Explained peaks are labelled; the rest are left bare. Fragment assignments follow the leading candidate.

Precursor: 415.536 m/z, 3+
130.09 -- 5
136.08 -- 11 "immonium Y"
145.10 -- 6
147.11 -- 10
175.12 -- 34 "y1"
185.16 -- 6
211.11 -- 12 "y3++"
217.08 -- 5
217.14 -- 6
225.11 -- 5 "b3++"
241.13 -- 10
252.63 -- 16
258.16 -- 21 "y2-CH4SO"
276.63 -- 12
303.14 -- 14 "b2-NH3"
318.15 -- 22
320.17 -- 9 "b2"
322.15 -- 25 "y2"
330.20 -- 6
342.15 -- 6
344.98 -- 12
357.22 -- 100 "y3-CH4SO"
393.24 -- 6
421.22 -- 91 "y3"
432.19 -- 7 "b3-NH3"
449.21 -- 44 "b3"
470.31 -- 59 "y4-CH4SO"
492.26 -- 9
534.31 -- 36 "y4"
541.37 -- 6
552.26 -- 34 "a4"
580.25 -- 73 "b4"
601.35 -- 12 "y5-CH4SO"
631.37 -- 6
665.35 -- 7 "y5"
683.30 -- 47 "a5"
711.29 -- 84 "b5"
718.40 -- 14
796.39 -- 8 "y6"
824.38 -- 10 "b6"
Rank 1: YREMMIVM(+15.99)R
Estimated confidence: 0.99
Also possible: n/a
Modifications: oxidation on M8
Share of listed intensity explained: 82%
Backbone bonds with an ion: 7 of 8

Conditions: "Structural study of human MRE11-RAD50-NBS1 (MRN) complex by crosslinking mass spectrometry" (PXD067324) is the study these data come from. Species: Homo sapiens. The sample: material: purified recombinant MRN complex with ATM and DNA; strain: Expi293F (expression host); treatment: BS3 crosslinking with 80 bp dsDNA, ATP and ATM; extract: in-gel trypsin digest. The digesting enzyme was trypsin. Analysis was carried out on Orbitrap Exploris 480. Multiply charged fragments may be listed at their singly charged m/z, since the data were charge-deconvoluted.